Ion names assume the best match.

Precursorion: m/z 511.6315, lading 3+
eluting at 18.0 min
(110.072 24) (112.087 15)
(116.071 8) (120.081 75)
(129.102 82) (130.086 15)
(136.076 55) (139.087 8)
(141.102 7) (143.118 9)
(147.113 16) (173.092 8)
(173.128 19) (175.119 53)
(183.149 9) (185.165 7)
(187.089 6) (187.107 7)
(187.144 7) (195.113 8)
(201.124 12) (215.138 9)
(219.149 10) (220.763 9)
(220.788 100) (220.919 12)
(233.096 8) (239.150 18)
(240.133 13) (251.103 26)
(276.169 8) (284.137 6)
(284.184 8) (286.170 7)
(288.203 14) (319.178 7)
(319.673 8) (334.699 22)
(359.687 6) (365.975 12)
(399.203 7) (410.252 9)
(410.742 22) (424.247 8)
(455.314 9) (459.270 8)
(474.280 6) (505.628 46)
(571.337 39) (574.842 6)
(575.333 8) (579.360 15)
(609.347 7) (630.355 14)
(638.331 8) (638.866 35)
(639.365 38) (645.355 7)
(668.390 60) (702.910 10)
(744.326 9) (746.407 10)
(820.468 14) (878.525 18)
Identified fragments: imm R-NH3 112.09 | b2-H2O^2 120.08 | y1 175.12 | PP internal 195.11 | b2-H2O 239.15 | b2-NH3 240.13 | PW internal 284.14 | y4^2 286.17 | y2 288.20 | b5-H2O^2 319.18 | b5-NH3^2 319.67 | y5^2 334.70 | b7-H2O^2 424.25 | y3 474.28 | parent-H2O^3 505.63 | y4 571.34 | y9^2 574.84 | y10-NH3^2 630.36 | b5-NH3 638.33 | y10^2 638.87 | y10^2 13C 639.37 | y5 668.39 | y11^2 702.91 | y7 878.53
Putative peptide: QKQNRPIPPWIR
Confidence: 99%
Formula: C70H113N23O16 | Mass error: -0.6 ppm | Intensity explained: 46% | Bond coverage: 9 of 11 | Order taken from the database: N4-R5, P6-I7

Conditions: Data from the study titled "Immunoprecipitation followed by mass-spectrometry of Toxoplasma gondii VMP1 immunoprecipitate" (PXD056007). In terms of species, the sample is from Toxoplasma gondii RH. Conditions of this sample: strain: RH TIR1; material: tachyzoites grown in human foreskin fibroblasts; genotype: VMP1 auxin-inducible degron, HA-tagged; treatment: no auxin (IAA); time: 48 h post-infection; extract: anti-HA immunoprecipitate. Digestion was done with trypsin. Data were collected with HCD fragmentation on Q Exactive HF.